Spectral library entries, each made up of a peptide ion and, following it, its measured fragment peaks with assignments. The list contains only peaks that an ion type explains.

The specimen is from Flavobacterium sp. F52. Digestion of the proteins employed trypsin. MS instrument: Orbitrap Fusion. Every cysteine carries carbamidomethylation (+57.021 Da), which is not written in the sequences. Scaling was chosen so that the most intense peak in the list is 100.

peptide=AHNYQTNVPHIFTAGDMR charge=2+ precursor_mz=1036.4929
306.161  100 y2+
478.200  33 y4+
549.241  65 y5+
614.265  28 b5+
797.354  78 y7+
829.350  36 b7+
900.418  36 a8+
928.425  55 b8+
932.428  47 y16++
1000.956  21 y17++
1027.986  68 prec-NH3++
Match confidence: almost certain

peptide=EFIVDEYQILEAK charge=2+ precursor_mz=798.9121
249.125  34 a2+
277.118  29 b2+
372.194  16 b3-H2O+
390.201  100 b3+
405.211  19 internal YQI
573.371  28 y5+
701.422  26 y6+
789.916  15 prec-H2O++
790.393  21 prec-NH3++
847.466  18 y7-NH3+
864.486  16 y7+
1108.548  85 y9+
1207.621  50 y10+
Match confidence: almost certain

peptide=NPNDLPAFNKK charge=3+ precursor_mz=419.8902
327.129  43 internal PND
343.161  13 internal NDL
352.707  100 y6++
381.875  23 y10+++
389.249  14 y3+
409.252  14 y7++
424.141  17 b4-NH3+
440.214  50 internal PNDL
441.170  45 b4+
466.761  13 y8++
536.318  34 y4+
590.335  17 y5-NH3+
607.355  96 y5+
704.403  80 y6+
932.520  13 y8+
Match confidence: almost certain